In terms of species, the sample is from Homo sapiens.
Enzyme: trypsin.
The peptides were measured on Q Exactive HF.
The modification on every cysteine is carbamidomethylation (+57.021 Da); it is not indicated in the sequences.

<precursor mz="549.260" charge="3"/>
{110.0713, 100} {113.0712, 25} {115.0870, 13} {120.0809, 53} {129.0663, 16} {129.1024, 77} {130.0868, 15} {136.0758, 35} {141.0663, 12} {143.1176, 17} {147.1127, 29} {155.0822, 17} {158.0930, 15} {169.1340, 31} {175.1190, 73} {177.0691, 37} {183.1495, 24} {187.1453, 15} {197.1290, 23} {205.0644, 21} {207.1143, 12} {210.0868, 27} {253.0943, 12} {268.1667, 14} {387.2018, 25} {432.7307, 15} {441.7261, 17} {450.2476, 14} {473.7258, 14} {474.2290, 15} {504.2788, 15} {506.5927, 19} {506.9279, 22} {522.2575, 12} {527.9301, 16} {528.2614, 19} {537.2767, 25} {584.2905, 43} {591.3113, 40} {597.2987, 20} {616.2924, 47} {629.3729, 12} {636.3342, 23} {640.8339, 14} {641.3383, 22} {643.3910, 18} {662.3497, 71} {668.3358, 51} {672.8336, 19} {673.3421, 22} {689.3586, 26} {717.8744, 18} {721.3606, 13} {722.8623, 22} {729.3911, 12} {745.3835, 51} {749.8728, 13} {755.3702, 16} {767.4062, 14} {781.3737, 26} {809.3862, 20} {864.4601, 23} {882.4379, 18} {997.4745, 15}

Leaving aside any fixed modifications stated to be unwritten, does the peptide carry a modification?
Yes - oxidation on M1 and oxidation on M9.

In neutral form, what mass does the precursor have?
(m/z − 1.00728) × 3 = 1644.758 Da.

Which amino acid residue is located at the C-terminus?
R, that is, arginine.

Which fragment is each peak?
- 110.0713: imm H
- 141.0663: b2-CH4SO
- 158.0930: y1-NH3
- 175.1190: y1
- 177.0691: a2
- 205.0644: b2
- 268.1667: internal GPL
- 441.7261: y8-CH4SO^2
- 473.7258: y8^2
- 474.2290: y8^2 iso1
- 504.2788: y4
- 527.9301: precursor-CH4SO^3
- 528.2614: precursor-CH4SO^3 iso1
- 584.2905: y11-CH4SO^2
- 591.3113: y5
- 616.2924: y11^2
- 636.3342: b7-CH4SO
- 640.8339: y12-CH4SO^2
- 641.3383: y12-CH4SO^2 iso1
- 662.3497: y6
- 672.8336: y12^2
- 689.3586: y13-CH4SO^2
- 717.8744: y14-CH4SO^2
- 721.3606: y13^2
- 745.3835: y7-CH4SO
- 749.8728: y14^2
- 809.3862: y7
- 997.4745: y9-CH4SO

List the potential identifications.
M[+15.9949]GPLGLDHM[+15.9949]ASSIER - very strong